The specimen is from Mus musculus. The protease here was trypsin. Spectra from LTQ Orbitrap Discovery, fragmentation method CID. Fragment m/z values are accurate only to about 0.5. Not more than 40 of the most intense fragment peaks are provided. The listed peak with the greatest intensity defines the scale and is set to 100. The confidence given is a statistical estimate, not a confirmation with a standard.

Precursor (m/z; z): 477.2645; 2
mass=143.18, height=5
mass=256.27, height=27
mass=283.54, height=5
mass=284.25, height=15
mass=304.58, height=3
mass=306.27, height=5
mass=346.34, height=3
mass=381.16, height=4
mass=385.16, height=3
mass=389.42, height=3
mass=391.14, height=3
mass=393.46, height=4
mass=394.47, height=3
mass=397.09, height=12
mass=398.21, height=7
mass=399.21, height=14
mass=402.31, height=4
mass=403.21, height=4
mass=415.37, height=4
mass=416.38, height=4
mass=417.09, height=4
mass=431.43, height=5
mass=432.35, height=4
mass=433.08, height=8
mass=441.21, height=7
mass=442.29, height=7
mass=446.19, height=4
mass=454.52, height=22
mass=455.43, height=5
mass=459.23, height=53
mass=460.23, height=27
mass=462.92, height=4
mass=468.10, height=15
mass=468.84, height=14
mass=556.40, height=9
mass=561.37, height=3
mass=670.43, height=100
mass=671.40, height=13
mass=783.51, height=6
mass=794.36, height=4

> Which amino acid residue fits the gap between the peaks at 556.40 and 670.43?
The gap comes to 114.03. The residue that fits is asparagine (N), residue mass 114.04.

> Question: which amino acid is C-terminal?
Arginine, symbol R.

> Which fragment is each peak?
556.40 y4
670.43 y5
783.51 y6
284.25 b2
561.37 b4
143.18 a1
256.27 a2
468.10 parent-H2O^2
671.40 y5 13C

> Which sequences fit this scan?
[Carbamidomethyl]-LLNYFAR
Probability correct: 0.85

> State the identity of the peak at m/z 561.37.
The ion b4 accounts for m/z 561.37: the first 4 residues (LLNY), charge 1+.

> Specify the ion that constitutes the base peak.
m/z 670.43 is y5: the last 5 residues (NYFAR), charge 1+.